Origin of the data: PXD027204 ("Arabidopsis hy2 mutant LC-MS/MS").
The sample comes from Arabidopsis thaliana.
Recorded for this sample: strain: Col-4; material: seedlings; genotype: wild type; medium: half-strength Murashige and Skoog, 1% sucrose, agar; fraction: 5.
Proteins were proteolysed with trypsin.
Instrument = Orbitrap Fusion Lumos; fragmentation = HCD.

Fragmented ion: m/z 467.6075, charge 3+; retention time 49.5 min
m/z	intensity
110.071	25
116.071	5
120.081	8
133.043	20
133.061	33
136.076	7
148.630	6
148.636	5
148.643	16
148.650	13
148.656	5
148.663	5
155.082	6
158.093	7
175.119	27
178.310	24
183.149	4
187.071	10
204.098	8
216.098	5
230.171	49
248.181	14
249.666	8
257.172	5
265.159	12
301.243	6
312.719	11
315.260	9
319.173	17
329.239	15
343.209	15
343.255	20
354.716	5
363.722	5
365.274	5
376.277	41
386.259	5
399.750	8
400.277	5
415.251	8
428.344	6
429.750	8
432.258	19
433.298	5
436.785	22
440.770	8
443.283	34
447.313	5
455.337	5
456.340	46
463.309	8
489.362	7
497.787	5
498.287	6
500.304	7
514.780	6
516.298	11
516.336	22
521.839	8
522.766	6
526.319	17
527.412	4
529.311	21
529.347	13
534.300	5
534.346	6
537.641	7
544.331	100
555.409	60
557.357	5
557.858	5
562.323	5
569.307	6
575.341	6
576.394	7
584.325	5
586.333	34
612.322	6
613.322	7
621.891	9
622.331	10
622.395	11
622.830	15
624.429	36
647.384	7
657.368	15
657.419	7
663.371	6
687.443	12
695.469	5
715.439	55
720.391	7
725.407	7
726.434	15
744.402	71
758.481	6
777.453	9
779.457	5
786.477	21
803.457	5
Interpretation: (+229.16)-VNTISAGPLGSR
Certainty: high, 99%
Backbone bonds with an ion: 10 of 11; Order not shown by the fragments: G10-S11
Assigned peaks: 544.331 = b3, 744.402 = y8, 230.171 = cleaved tag, 586.333 = y6, 443.283 = b2, 175.119 = y1, 516.336 = a3, 529.311 = y5, 432.258 = y4, 319.173 = y3, 526.319 = b3-H2O, 329.239 = b1, 657.368 = y7, 726.434 = b5-H2O, 265.159 = y5²⁺, 158.093 = y1-NH3, 657.419 = b4, 569.307 = y6-NH3, 301.243 = a1, 216.098 = int. SAG